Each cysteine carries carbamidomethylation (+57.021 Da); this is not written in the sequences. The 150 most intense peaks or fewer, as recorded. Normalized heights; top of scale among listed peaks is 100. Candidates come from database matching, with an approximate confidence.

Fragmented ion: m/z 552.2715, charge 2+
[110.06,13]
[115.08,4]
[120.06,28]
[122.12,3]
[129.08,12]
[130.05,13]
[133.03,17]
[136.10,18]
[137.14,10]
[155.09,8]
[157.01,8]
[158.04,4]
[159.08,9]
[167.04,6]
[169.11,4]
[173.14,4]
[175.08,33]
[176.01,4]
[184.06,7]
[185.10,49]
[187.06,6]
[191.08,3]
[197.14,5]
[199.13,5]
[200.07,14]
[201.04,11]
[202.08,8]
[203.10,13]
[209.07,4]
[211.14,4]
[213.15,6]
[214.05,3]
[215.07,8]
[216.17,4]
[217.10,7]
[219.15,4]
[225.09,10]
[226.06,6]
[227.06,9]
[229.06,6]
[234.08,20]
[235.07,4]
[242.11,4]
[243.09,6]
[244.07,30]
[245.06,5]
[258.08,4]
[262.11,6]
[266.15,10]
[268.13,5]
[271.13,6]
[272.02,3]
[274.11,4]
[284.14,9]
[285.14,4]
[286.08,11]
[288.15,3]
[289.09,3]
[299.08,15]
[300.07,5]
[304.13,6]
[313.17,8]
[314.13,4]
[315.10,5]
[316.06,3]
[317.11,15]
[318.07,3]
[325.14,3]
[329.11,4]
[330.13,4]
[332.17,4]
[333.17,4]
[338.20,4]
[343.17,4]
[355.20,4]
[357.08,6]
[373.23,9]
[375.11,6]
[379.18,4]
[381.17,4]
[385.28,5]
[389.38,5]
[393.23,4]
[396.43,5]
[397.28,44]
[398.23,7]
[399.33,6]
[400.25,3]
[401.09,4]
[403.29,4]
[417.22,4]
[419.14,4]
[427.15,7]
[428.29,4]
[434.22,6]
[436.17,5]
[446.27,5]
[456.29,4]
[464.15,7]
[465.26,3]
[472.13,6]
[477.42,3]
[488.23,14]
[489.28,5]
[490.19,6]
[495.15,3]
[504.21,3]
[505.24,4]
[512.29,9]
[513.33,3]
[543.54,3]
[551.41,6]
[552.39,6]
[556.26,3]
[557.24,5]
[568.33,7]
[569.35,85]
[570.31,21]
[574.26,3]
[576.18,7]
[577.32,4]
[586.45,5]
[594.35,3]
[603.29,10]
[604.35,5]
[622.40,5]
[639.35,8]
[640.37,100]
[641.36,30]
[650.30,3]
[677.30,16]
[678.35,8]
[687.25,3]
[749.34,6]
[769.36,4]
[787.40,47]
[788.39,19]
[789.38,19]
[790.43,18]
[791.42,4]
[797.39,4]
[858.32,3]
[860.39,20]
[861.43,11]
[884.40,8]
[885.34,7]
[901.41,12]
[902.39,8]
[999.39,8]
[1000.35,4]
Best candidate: DSNFAGDLVR(+10) [very strong]
Modifications: a heavy SILAC label on R10
Molecular formula: C40[13C]6H72N10[15N]4O17
Precursor error: +0.2 ppm
Explained intensity: 41%
From protein: ATP-dependent RNA helicase DDX42 (DDX42, Q86XP3)
Position in protein: 606-615
Observed mass: 1102.528 Da
Residues the ladder does not order: D1-S2
Matched peaks:
* 120.06 = F immonium
* 175.08 = a2
* 185.10 = y1
* 203.10 = b2
* 266.15 = y2-H2O
* 284.14 = y2
* 289.09 = a3
* 299.08 = b3-H2O
* 317.11 = b3
* 397.28 = y3
* 398.23 = y3 iso1
* 436.17 = a4
* 464.15 = b4
* 512.29 = y4
* 513.33 = y4 iso1
* 569.35 = y5
* 570.31 = y5 iso1
* 574.26 = b6-H2O
* 622.40 = y6-H2O
* 640.37 = y6
* 641.36 = y6 iso1
* 787.40 = y7
* 788.39 = y7 iso1
* 901.41 = y8 or b9-H2O

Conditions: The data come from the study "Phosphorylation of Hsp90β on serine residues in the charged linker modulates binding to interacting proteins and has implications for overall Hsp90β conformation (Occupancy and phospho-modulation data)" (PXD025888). Sample source (organism): Homo sapiens. Spectra were acquired on Orbitrap Fusion. Low-resolution MS/MS; allow 0.5 m/z on fragment masses.